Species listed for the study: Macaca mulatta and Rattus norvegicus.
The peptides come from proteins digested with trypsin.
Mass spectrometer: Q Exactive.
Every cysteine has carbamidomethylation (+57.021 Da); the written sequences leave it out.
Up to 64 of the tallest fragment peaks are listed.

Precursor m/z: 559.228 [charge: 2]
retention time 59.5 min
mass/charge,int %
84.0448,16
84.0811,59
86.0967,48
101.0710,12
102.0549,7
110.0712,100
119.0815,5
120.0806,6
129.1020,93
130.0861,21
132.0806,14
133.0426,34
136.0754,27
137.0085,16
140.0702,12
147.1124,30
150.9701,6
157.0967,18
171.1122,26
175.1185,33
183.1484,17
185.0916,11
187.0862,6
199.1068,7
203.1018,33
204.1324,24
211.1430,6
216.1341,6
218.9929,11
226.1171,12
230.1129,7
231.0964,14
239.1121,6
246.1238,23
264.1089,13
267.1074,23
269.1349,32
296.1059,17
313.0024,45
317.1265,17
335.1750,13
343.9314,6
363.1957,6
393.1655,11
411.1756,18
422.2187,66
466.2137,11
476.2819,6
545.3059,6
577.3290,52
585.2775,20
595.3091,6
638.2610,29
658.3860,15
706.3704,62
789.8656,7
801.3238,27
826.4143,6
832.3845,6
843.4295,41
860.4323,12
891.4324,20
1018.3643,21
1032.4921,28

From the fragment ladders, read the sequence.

Neutral mass 1116.441 Da (precursor m/z 559.228, 2+).

y series read C-terminus first; origin at water plus a proton (19.018):
y1 147.1124: +128.0946 = K
y2 204.1324: +57.0200 = G
y3 335.1750: +131.0426 = M
y4 466.2137: +131.0387 = M
y6 638.2610: +172.0473 = tentatively D + G, order unknown
y7 801.3238: +163.0628 = Y
Gap from the last y ion to MH+: 316.12 = tentatively C(+57.02) + R, order unknown

We read the b series from the N-terminus, starting from a proton (1.007):
b ion 157.0967: +156.0894 = tentatively R, or G + V, order unknown
b ion 317.1265: +160.0298 = C(+57.02)

These steps get as far as [156.0894 Da]CY[172.0473 Da]MMGK, leaving the gaps open.

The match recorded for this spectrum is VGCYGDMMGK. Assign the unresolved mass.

- VG: calculated 156.090, observed 156.0894
- GD: calculated 172.048, observed 172.0473
Calculated mass 1116.440 Da; observed 1116.441 Da.

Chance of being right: 99%
Labelled peaks: {"84.08": "Imm-K-NH3", "129.10": "a2", "130.09": "y1-NH3", "133.04": "Imm-C(cam)", "136.08": "Imm-Y", "147.11": "y1", "157.10": "b2", "204.13": "y2", "317.13": "b3", "335.18": "y3", "466.21": "y4", "638.26": "y6", "801.32": "y7"}
Further peaks fit a co-eluting peptide: SWHETLTSR, 2+, precursor 558.77. Ions: y1 175.12, y3 363.20, b3 411.18, y4 476.28, y5 577.33, y6 706.37, y7 843.43